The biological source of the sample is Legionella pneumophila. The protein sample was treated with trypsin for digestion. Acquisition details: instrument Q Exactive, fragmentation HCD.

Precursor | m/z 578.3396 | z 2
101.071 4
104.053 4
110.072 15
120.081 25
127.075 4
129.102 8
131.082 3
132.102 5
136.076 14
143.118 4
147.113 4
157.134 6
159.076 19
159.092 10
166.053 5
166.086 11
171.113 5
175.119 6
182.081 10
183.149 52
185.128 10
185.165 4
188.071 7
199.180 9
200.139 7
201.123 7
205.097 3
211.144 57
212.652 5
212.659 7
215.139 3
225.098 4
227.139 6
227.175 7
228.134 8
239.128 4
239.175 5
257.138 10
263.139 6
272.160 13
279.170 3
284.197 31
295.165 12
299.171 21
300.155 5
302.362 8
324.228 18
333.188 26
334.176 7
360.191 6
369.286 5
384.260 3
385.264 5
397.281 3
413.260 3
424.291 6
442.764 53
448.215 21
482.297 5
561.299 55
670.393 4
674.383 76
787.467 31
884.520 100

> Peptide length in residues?
Peptide length = 11 residues.

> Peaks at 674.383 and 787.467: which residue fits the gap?
Peak-to-peak difference 113.084; matches leucine or isoleucine (L/I), residue mass 113.084.

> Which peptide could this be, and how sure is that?
TGLPLIIDTGR - very high

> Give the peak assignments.
131.082 a2, 143.118 GL-CO internal, 159.076 b2, 171.113 GL internal, 175.119 y1, 183.149 LP-CO internal, 199.180 LI-CO internal, 211.144 LP internal, 227.175 LI internal, 272.160 b3, 324.228 LPL internal, 333.188 y3, 442.764 y8^2, 448.215 y4, 482.297 b5, 561.299 y5, 674.383 y6, 787.467 y7, 884.520 y8

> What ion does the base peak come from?
m/z 884.520, ion y8, the last 8 residues (PLIIDTGR), charge 1+.

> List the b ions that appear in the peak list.
b2, b3 and b5.

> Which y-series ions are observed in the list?
y1, y3, y4, y5, y6, y7 and y8.